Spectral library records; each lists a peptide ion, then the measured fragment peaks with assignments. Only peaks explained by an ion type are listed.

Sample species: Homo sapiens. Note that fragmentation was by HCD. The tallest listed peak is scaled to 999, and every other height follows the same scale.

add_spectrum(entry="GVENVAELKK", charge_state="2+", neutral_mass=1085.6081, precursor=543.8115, mz=np.array([129.102, 130.087, 147.113, 157.097, 201.087, 226.081, 242.185, 244.093, 275.207, 286.138, 300.154, 388.292, 414.201, 456.763, 465.760, 499.252, 499.327, 517.333, 588.372, 687.438, 801.482, 912.519, 913.508, 930.524]), intensity=np.array([999, 79, 118, 291, 27, 24, 52, 104, 105, 25, 23, 42, 24, 27, 26, 28, 25, 45, 325, 142, 236, 45, 84, 333]), ann=["a2", "y1-NH3", "y1", "b2", "internal AE", "internal EN-H2O", "internal LK", "internal EN", "y2", "b3", "internal VAE", "y3", "internal ENVA", "y8-H2O 2+", "y8 2+", "b5", "y4-H2O", "y4", "y5", "y6", "y7", "y8-H2O", "y8-NH3", "y8"])
Probability correct: 99%